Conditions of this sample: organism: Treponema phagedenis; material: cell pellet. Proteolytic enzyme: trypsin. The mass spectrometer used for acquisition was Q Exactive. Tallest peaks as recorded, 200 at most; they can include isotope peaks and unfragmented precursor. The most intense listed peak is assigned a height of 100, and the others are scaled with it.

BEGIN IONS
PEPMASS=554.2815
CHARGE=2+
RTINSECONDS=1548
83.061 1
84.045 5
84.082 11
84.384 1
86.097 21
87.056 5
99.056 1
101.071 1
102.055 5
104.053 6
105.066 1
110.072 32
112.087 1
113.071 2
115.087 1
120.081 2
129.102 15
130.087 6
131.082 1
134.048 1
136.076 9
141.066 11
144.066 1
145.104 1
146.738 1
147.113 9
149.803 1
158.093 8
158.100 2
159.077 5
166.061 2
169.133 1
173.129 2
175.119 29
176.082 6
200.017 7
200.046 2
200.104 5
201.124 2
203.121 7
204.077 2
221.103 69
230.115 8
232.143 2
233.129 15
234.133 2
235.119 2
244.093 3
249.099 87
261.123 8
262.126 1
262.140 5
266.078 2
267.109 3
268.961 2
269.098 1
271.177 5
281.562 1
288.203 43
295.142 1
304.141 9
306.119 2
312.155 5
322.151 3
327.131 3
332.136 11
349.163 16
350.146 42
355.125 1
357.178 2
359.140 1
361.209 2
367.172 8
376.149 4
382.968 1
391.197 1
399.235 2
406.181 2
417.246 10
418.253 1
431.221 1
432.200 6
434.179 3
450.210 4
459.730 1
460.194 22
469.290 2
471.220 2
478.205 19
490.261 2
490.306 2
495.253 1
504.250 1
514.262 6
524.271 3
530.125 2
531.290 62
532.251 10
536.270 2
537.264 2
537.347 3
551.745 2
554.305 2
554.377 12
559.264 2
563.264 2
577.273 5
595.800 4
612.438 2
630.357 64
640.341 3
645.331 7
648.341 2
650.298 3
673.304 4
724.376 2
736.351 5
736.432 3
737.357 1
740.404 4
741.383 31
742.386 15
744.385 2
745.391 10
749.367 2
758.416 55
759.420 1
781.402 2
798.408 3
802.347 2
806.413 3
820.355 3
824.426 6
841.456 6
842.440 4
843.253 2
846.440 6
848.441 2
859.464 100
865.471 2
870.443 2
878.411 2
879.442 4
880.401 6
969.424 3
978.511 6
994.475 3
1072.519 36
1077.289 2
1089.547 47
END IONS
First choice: [Gln->pyro-Glu]-QHTQVNELR
Chance of being right: 0.99
Mods: cyclisation to pyroglutamate on the N-terminus; Elemental formula: C46H74N16O16; Precursor mass error: +1.4 ppm; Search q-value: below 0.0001; Protein: MBL fold metallo-hydrolase (FUT82_13275, A0A0B7GRV1); Residues: 302-310
Fragment assignments: y7 = 859.464, b2 = 249.099, a2 = 221.103, y5 = 630.357, y4 = 531.290, y6 = 758.416, y2 = 288.203, b3 = 350.146, H immonium = 110.072, y6-NH3 = 741.383, y1 = 175.119, b4-H2O = 460.194, L/I immonium = 86.097, b4 = 478.205, int(HTQ-H2O) = 349.163, y6-NH3 isotope = 742.386, b3-H2O = 332.136, y3 = 417.246, int(TQ) = 230.115, y1-NH3 = 158.093, int(HTQ) = 367.172, y7-H2O = 841.456, y8-H2O = 978.511, y4-NH3 = 514.262, E immonium = 102.055, N immonium = 87.056, b5 = 577.273, y2-NH3 = 271.177, a1 = 84.045, y7-NH3 = 842.440, b6-H2O = 673.304, a4 = 450.210, y6-H2O = 740.404, int(NE) = 244.093, b7 = 820.355, a3 = 322.151, b7-H2O = 802.347, int(QVNE) = 471.220, b5-H2O = 559.264, int(NEL) = 357.178, y3-H2O = 399.235, R-NH3 immonium = 112.087, Q immonium = 101.071, y3 isotope = 418.253, y6 isotope = 759.420